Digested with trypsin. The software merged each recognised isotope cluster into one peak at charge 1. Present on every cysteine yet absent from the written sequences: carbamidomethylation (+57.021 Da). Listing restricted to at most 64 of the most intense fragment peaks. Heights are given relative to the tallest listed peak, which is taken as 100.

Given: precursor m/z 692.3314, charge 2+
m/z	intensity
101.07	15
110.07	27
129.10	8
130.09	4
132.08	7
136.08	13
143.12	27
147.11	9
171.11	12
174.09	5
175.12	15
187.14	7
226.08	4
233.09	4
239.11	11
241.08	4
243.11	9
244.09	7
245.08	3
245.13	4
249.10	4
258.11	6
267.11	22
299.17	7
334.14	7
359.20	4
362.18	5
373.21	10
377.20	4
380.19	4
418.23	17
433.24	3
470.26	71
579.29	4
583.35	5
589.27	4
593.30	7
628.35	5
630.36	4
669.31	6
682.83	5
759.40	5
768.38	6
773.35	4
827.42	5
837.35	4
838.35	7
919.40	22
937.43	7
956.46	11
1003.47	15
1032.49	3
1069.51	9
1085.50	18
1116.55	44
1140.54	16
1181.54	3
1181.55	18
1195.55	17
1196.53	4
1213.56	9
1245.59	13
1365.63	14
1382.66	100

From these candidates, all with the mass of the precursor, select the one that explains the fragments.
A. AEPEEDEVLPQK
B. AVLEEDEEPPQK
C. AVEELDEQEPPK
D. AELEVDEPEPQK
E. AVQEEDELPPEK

Chosen: E (AVQEEDELPPEK). For the b and y ions, the match counts are 1 for A, 3 for B, 4 for C, 1 for D and 10 for E.

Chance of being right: 90%
Fragment matches: {"101.07": "imm(Q)", "129.10": "y(1)-H2O", "130.09": "y(1)-NH3", "143.12": "a(2)", "147.11": "y(1)", "171.11": "b(2)", "299.17": "b(3)", "373.21": "y(3)", "470.26": "y(4)", "583.35": "y(5)", "827.42": "y(7)", "956.46": "y(8)", "1085.50": "y(9)", "1195.55": "y(10)-H2O", "1196.53": "y(10)-NH3", "1213.56": "y(10)"}